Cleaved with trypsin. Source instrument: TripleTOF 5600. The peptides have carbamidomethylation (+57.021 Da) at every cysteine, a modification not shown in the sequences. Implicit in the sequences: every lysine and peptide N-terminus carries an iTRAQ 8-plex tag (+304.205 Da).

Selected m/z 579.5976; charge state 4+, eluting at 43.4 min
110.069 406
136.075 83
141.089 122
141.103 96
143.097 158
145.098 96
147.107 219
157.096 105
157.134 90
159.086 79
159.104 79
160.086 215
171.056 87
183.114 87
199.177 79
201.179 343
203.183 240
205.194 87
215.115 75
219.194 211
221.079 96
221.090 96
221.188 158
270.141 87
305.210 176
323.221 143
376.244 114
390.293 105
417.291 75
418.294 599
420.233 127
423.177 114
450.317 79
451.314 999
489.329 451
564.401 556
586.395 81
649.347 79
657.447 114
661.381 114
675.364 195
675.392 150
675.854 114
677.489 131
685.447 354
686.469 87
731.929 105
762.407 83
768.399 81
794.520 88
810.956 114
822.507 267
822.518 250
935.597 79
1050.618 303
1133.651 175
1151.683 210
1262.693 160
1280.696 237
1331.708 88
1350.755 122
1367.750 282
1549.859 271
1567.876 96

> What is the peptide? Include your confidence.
{"IAPVHIDTESISALIK": "very high"}

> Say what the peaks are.
110.069: immonium H | 305.210: intact tag | 418.294: b(1) | 451.314: y(1) | 489.329: b(2) | 564.401: y(2) | 586.395: b(3) | 675.364: b(10)-H2O^2 | 677.489: y(3) | 685.447: b(4) | 731.929: b(11)-H2O^2 | 794.520: a(5) | 810.956: b(13)-H2O^2 | 822.518: b(5) | 935.597: b(6) | 1050.618: b(7) | 1133.651: b(8)-H2O | 1151.683: b(8) | 1262.693: b(9)-H2O | 1280.696: b(9) | 1367.750: b(10) | 1549.859: b(12)-H2O | 1567.876: b(12)

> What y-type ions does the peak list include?
y1, y2 and y3.